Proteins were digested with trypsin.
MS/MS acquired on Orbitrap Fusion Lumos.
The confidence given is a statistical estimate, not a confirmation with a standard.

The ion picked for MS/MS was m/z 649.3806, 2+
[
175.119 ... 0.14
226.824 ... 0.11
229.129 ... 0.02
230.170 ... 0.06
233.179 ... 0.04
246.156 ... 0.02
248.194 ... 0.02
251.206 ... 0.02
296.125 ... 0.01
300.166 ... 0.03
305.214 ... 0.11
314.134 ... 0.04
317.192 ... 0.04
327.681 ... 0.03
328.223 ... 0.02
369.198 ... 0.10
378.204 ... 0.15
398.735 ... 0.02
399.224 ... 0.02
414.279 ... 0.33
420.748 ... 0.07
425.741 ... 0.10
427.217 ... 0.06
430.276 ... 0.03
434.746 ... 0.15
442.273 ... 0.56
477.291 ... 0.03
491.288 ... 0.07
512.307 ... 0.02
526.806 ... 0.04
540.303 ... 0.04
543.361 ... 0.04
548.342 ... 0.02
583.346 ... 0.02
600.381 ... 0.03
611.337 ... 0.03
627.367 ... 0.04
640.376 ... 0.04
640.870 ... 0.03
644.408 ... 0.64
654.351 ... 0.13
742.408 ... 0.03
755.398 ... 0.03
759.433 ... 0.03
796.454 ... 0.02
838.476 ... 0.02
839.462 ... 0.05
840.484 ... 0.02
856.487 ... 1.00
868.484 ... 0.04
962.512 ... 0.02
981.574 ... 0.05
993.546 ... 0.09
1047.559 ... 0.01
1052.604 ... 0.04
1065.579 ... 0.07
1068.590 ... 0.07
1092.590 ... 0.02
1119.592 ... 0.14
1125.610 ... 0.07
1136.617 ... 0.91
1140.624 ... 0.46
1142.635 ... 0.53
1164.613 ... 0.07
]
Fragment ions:
ion	m/z
y(1)+	175.119
y(2)+	246.156
y(3)+	317.192
y(4)+	430.276
y(5)+	543.361
y(6)+	644.408
y(7)+	759.433
y(8)+	856.487
b(1)+	442.273
b(3)+	654.351
b(4)+	755.398
b(4)++	378.204
b(5)+	868.484
b(5)++	434.746
b(6)+	981.574
b(6)++	491.288
b(7)+	1052.604
b(7)++	526.806
y(2)-NH3+	229.129
y(3)-NH3+	300.166
y(7)-NH3+	742.408
y(8)-H2O+	838.476
y(8)-NH3+	839.462
b(4)-H2O++	369.198
b(5)-H2O++	425.741
a(1)+	414.279
a(5)+	840.484
precursor-H2O++	640.376
precursor-NH3++	640.870
internal-PDT-H2O	296.125
internal-PDT	314.134
internal-TLL	328.223
internal-PDTL	427.217
internal-PDTLL	540.303
internal-PDTLLA	611.337
whole tag	305.214
Best match: (+304.21)-HPDTLLAAR
Assignment confidence: 99%
Competing matches: n/a
Modified residues: a TMTpro tag on the N-terminus
Monoisotopic mass: 1296.7475 Da
Share of listed intensity explained: 58%
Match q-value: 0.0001
Precursor neutral mass: 1296.747 Da
Order not shown by the fragments: none